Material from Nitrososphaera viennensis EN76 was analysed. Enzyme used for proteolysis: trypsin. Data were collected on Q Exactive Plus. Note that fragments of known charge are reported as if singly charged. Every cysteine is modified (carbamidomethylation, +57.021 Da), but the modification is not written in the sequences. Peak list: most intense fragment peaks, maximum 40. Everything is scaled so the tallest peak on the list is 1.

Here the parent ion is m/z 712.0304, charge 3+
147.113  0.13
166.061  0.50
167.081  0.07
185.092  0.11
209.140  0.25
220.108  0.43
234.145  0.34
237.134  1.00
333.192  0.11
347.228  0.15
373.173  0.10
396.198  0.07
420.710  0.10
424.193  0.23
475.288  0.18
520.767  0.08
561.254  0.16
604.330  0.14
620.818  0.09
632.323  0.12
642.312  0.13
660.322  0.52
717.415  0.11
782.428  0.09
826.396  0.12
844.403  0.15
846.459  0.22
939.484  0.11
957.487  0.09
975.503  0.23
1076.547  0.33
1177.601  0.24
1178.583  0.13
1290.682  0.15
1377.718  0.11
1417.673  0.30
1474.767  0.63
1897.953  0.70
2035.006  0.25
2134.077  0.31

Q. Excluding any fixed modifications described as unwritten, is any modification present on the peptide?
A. No, none.

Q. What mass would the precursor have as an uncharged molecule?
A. From (m/z − 1.00728) × 3 we get 2133.069 Da.

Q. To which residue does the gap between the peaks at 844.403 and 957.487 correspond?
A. The spacing of 113.084 matches leucine or isoleucine (L/I), whose residue mass is 113.084.

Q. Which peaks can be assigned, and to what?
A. 147.113 [y1], 167.081 [PS-H2O internal], 185.092 [PS internal], 209.140 [a2], 234.145 [y2], 237.134 [b2], 347.228 [y3], 424.193 [HGQT internal], 475.288 [y4], 520.767 [b10-H2O^2+], 604.330 [y5], 632.323 [a6], 642.312 [b6-H2O], 660.322 [b6], 717.415 [y6], 826.396 [b8-H2O], 844.403 [b8], 846.459 [y7], 939.484 [b9-H2O], 957.487 [b9], 975.503 [y8], 1076.547 [y9], 1177.601 [y10], 1290.682 [y11], 1377.718 [y12], 1417.673 [b13], 1474.767 [y13], 1897.953 [y17], 2035.006 [y18], 2134.077 [p]

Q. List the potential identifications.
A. VHGQTHPSLTTEEIEQLSK
Certainty: confident, 99%
Other possibilities: none in contention